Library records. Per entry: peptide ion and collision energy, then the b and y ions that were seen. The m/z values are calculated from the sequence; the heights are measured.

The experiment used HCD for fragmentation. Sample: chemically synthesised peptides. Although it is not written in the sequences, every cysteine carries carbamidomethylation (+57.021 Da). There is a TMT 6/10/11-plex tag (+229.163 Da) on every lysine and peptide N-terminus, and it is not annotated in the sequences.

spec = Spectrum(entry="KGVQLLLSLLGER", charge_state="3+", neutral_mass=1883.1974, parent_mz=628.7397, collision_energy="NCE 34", mass_to_charge=[175.119,294.218,304.162,322.728,361.183,372.263,436.292,474.267,492.834,549.376,587.351,605.918,649.434,674.383,705.976,743.518,762.518,787.467,791.029,855.550,900.551,984.661,1013.635,1097.745,1141.694], rel=[45,9,2,6,12,44,78,12,85,100,10,62,48,36,18,3,12,28,8,11,14,1,11,1,6], ann=["y1","b1²⁺","y2","b2²⁺","y3","b3²⁺","b4²⁺","y4","b5²⁺","b6²⁺","y5","b7²⁺","b8²⁺","y6","b9²⁺","b3","b10²⁺","y7","b11²⁺","b12²⁺","y8","b5","y9","b6","y10"])

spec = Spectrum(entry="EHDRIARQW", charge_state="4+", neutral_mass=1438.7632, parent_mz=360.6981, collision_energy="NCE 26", mass_to_charge=[205.097,248.639,256.471,294.166,306.153,359.213,361.193,369.879,384.204,412.565,415.243,440.746,472.757,476.264,489.257,496.272,541.286,554.315,560.294,611.299,673.378], rel=[11,28,12,3,10,82,91,48,23,40,27,5,100,12,9,7,21,15,16,14,12], ann=["y1","b2²⁺","b4³⁺","b5³⁺","b3²⁺","b1","y8³⁺","b7³⁺","b4²⁺","b8³⁺","y6²⁺","b5²⁺","y7²⁺","b6²⁺","y3","b2","y8²⁺","b7²⁺","y4","b3","y5"])

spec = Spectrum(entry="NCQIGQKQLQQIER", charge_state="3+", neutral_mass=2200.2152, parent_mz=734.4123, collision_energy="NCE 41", mass_to_charge=[175.119,304.162,344.213,417.246,504.244,545.304,632.302,636.385,644.366,673.363,708.395,728.925,745.386,764.937,785.467,786.447,802.408,828.966,892.996,914.505,929.512,930.466,1014.059,1271.763,1456.843], rel=[88,18,40,12,34,16,100,12,28,23,48,16,41,36,15,30,19,32,17,32,21,33,35,9,30], ann=["y1","y2","b1","y3","b2","y4","b3","y8²⁺","b7²⁺","y5","b8²⁺","y10²⁺","b4","b9²⁺","y11²⁺","y6","b5","b10²⁺","b11²⁺","y7","y13²⁺","b6","b13²⁺","y8","y10"])

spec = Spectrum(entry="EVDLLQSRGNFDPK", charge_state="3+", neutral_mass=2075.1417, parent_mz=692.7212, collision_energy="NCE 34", mass_to_charge=[237.168,359.213,376.276,458.281,473.328,573.308,575.314,585.838,588.355,639.344,671.370,686.392,695.886,735.424,752.428,799.476,802.418,809.941,859.475,906.488,927.535], rel=[1,9,5,3,100,19,1,5,2,1,2,9,1,1,10,5,64,2,2,2,2], ann=["y2²⁺","b1","y1","b2","y2","b3","y8²⁺","b8²⁺","y3","y9²⁺","b10²⁺","b4","y10²⁺","y4","y11²⁺","b5","b12²⁺","y12²⁺","y13²⁺","y6","b6"])

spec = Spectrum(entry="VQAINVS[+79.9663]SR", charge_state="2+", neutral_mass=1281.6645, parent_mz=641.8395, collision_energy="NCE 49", mass_to_charge=[175.119,262.151,329.239,457.297,528.334,641.418,755.461], rel=[72,20,58,100,79,20,11], ann=["y1","y2","b1","b2","b3","b4","b5"])

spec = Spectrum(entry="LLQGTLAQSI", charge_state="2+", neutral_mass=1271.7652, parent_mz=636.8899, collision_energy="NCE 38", mass_to_charge=[132.102,219.134,343.254,347.193,456.338,531.314,584.397,641.418,742.466,855.550,926.587,1054.646], rel=[22,33,23,4,32,2,33,30,100,53,37,8], ann=["y1","y2","b1","y3","b2","y5","b3","b4","b5","b6","b7","b8"])

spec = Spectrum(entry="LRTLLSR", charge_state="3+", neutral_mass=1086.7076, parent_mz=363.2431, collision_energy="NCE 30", mass_to_charge=[175.119,188.121,244.663,250.181,262.151,300.705,343.254,373.238,375.235,413.789,457.305,488.319,589.367,713.487,826.571], rel=[49,4,1,34,51,10,31,6,100,21,31,42,36,3,1], ann=["y1","y3²⁺","y4²⁺","b2²⁺","y2","b3²⁺","b1","y6²⁺","y3","b5²⁺","b6²⁺","y4","y5","b4","b5"])

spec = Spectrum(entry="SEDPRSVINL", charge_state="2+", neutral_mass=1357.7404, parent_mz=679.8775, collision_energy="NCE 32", mass_to_charge=[246.145,317.202,446.245,557.309,561.272,614.330,798.483], rel=[1,1,2,1,100,2,69], ann=["y2","b1","b2","b8²⁺","b3","b9²⁺","y7"])

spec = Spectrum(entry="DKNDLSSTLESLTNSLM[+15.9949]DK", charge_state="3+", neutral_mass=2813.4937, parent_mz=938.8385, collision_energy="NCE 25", mass_to_charge=[345.197,376.276,466.266,491.303,522.808,527.276,583.818,609.840,627.334,638.338,660.364,716.906,751.422,781.427,824.943,838.454,881.485,932.009,952.497,989.031,1032.547,1053.545,1089.089,1162.606,1166.629,1220.120,1253.661,1319.721,1382.703,1561.847], rel=[11,46,43,26,9,6,9,6,9,46,14,54,29,100,57,43,80,74,57,29,34,80,26,14,14,23,29,9,17,9], ann=["b1","y1","b4²⁺","y2","b5²⁺","y7²⁺","y8²⁺","b7²⁺","y9²⁺","y3","b8²⁺","b9²⁺","y4","b10²⁺","b11²⁺","y5","b12²⁺","b13²⁺","y6","b14²⁺","b15²⁺","y7","b16²⁺","b17²⁺","y8","b18²⁺","y9","b8","y10","b10"])

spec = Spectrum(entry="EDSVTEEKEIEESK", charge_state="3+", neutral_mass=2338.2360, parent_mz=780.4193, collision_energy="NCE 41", mass_to_charge=[359.213,376.276,463.308,474.240,561.272,592.350,660.340,660.892,688.869,721.393,725.414,753.390,761.388,789.935,809.932,834.477,840.459,874.454,889.993,890.430,933.509,938.975,963.520,982.491,991.023,1019.473,1505.774], rel=[34,28,51,100,52,36,32,15,15,38,8,33,21,5,8,28,11,15,4,29,14,8,19,5,7,27,4], ann=["b1","y1","y2","b2","b3","y3","b4","y7²⁺","b8²⁺","y4","y8²⁺","b9²⁺","b5","y9²⁺","b10²⁺","y5","y10²⁺","b11²⁺","y11²⁺","b6","y12²⁺","b12²⁺","y6","b13²⁺","y13²⁺","b7","b9"])

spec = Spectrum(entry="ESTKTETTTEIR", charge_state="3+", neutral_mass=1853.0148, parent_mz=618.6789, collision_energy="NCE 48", mass_to_charge=[175.119,288.203,359.213,417.246,446.245,452.779,503.303,518.293,547.292,567.824,618.348,619.341,654.372,668.872,704.896,720.389,748.412,783.917,840.459,849.431,950.479], rel=[100,99,29,5,11,13,11,6,8,21,14,11,2,7,2,12,6,2,2,8,6], ann=["y1","y2","b1","y3","b2","b4²⁺","b5²⁺","y4","b3","b6²⁺","b7²⁺","y5","y9²⁺","b8²⁺","y10²⁺","y6","y11²⁺","b10²⁺","b11²⁺","y7","y8"])

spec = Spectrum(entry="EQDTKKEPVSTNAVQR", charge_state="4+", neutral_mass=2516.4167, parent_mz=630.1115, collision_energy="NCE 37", mass_to_charge=[175.119,359.213,473.283,516.306,548.657,581.680,587.326,602.298,610.691,639.383,644.373,682.388,688.374,706.067,720.411,739.089,775.406,781.776,971.527,1100.569], rel=[46,15,15,62,8,31,8,62,8,92,15,100,15,54,8,15,31,31,54,8], ann=["y1","b1","y4","b7³⁺","b8³⁺","b9³⁺","y5","b3","b10³⁺","y13³⁺","b11³⁺","b12³⁺","y6","b13³⁺","y15³⁺","b14³⁺","y7","b15³⁺","y9","y10"])

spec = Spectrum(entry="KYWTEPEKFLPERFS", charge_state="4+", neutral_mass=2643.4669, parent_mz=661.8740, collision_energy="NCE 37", mass_to_charge=[106.050,253.118,294.218,375.749,409.219,468.789,519.313,583.834,584.010,587.428,626.866,632.361,633.032,635.315,670.727,696.882,739.914,746.092,748.399,750.491,804.435,854.959,895.467,947.999,1029.530,1166.661], rel=[7,11,41,46,33,52,49,99,48,18,24,10,75,68,68,18,100,31,24,9,22,29,19,14,14,28], ann=["y1","y2","b1²⁺","b2²⁺","y3","b3²⁺","b4²⁺","b5²⁺","b8³⁺","b1","y8²⁺","b6²⁺","b9³⁺","y5","b10³⁺","b7²⁺","y10²⁺","b12³⁺","y6","b2","y11²⁺","y12²⁺","y7","y13²⁺","y14²⁺","b5"])

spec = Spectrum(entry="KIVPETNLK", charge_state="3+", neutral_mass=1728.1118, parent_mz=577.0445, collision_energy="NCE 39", mass_to_charge=[294.218,350.760,376.276,400.294,448.820,465.777,489.360,513.342,563.865,587.428,603.403,620.887,677.429,700.512,704.450,799.581,833.493,930.546,1025.676,1029.614,1142.698], rel=[40,95,33,100,2,5,14,17,7,13,13,11,2,12,18,11,6,41,2,3,1], ann=["b1²⁺","b2²⁺","y1","b3²⁺","b4²⁺","y6²⁺","y2","b5²⁺","b6²⁺","b1","y3","b7²⁺","b8²⁺","b2","y4","b3","y5","y6","b5","y7","y8"])